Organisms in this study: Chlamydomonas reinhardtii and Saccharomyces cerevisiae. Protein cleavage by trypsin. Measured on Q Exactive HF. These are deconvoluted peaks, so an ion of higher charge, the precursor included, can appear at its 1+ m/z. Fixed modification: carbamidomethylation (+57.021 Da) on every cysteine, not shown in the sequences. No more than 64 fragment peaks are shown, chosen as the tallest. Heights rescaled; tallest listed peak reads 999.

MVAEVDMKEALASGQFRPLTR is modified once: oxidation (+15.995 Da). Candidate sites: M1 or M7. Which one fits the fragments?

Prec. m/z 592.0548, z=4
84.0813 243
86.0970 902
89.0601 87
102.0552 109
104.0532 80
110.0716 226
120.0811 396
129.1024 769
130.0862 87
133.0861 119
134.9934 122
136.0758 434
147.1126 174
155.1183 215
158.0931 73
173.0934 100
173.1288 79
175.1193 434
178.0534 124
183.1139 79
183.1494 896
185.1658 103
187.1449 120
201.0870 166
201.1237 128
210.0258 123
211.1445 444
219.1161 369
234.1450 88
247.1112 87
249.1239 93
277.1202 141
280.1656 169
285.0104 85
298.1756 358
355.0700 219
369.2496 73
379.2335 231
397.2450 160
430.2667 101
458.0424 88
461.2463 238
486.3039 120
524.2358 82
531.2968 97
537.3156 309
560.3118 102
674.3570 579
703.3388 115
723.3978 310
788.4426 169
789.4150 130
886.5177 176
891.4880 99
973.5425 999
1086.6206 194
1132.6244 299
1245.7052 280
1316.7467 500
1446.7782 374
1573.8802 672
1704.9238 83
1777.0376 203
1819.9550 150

The answer is M1, corresponding to M[Oxidation]VAEVDMKEALASGQFRPLTR. b2 at 247.1112, y15 at 1704.9238 and y16 at 1819.9550 can be matched with the modification on M1, but not with it on M7.

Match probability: 0.90
Could also be: MVAEVDM[Oxidation]KEALASGQFRPLTR (confidence 0.05)
Labelled peaks (best match): {"84.0813": "imm(K-NH3)", "86.0970": "imm(L/I)", "102.0552": "imm(E)", "104.0532": "imm(M)", "120.0811": "imm(F)", "158.0931": "y1-NH3", "175.1193": "y1", "183.1139": "b2-CH4SO", "219.1161": "a2", "247.1112": "b2", "486.3039": "y4", "531.2968": "y9++", "723.3978": "y13++", "1132.6244": "y10", "1245.7052": "y11", "1316.7467": "y12", "1573.8802": "y14", "1704.9238": "y15", "1819.9550": "y16"}